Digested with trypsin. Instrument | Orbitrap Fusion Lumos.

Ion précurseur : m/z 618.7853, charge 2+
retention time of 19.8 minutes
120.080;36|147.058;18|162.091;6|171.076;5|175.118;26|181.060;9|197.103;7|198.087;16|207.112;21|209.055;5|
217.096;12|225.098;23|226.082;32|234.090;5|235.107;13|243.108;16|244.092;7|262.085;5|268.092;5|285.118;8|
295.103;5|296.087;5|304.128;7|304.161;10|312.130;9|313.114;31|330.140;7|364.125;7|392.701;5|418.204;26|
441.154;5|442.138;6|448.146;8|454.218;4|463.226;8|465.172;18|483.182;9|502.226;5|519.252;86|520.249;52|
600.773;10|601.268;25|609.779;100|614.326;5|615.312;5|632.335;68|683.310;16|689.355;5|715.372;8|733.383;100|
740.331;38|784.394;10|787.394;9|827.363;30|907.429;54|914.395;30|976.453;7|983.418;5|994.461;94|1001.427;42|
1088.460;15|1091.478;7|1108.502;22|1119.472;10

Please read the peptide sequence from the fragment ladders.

The neutral mass of the precursor (m/z 618.7853, 2+) is 1235.556 Da.

y-ion series, C-terminus onward, starting at 19.018 (water plus a proton):
y1 175.118: +156.100 = R
y2 304.161: +129.043 = E
y3 418.204: +114.043 = N
y4 519.252: +101.048 = T
y5 632.335: +113.083 = L/I
y6 733.383: +101.048 = T
y(n) 907.429: +174.046 = perhaps S + S
y(n) 994.461: +87.032 = S
y(n) 1108.502: +114.041 = N
What is left from the last y ion to MH+: 128.06 = Q

b series, read from the N-terminus, starting from a proton (1.007):
b2 243.108: +242.101 = maybe N + Q; order not shown
b3 330.140: +87.032 = S

Putting the steps together: QNS[174.046 Da]TLTNER. This is not a full sequence. Leu and Ile weigh the same, so both are written L.

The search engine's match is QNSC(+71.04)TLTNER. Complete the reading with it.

C(+71.04) weighs 174.046, for the gap of 174.046.
Total: 1235.556 Da calculated, 1235.556 Da from the precursor.

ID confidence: good, 90%
Fragment matches:
mz,ion
175.118,y1
304.161,y2
418.204,y3
519.252,y4
632.335,y5
733.383,y6
907.429,y7
454.218,y7^2+
994.461,y8
1108.502,y9
243.108,b2
330.140,b3
502.226,y4-NH3
614.326,y5-H2O
615.312,y5-NH3
715.372,y6-H2O
976.453,y8-H2O
1091.478,y9-NH3
225.098,b2-H2O
226.082,b2-NH3
312.130,b3-H2O
313.114,b3-NH3
609.779,precursor-H2O^2+
234.090,SC(+71.04)-CO internal
244.092,NE internal
262.085,SC(+71.04) internal